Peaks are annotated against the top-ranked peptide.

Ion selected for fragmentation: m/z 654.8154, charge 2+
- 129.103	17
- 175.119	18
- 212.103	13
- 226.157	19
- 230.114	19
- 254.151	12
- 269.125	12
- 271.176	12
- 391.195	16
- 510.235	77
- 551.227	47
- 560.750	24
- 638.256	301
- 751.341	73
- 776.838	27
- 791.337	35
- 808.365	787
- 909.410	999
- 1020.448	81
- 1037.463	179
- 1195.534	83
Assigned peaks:
- y1, 175.119
- y3, 391.195
- y4, 551.227
- y5, 638.256
- y6, 751.341
- y7, 808.365
- y8, 909.410
- y9, 1037.463
- y11, 1195.534
- y7-NH3, 791.337
- y9-NH3, 1020.448
- y9-H2O++, 510.235
- y10-H2O++, 560.750
- b3-H2O, 254.151
- internal TQ-H2O, 212.103
- internal TQ, 230.114
Proposed peptides:
1. LGTQTGLSC[+57.0215]SER (99%)
Modified residues: carbamidomethylation on C9; Theoretical neutral mass: 1307.6140 Da; Matched intensity: 97%; From protein: Uncharacterized protein (BN1205_003070, B6KH95); Position in protein: 2667-2678; Species: Toxoplasma gondii; Neutral mass: 1307.616 Da; Order taken from the database: G2-T3, S10-E11

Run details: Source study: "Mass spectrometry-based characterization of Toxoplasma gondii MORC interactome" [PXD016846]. The study's record names Toxoplasma gondii RH and Toxoplasma gondii PRU. Conditions of this sample: genotype: HA-Flag-tagged MORC, ku80 knockout; material: parasite cell extract, affinity purified eluate gel band; treatment: anti-FLAG pull-down of MORC. The protease used was trypsin.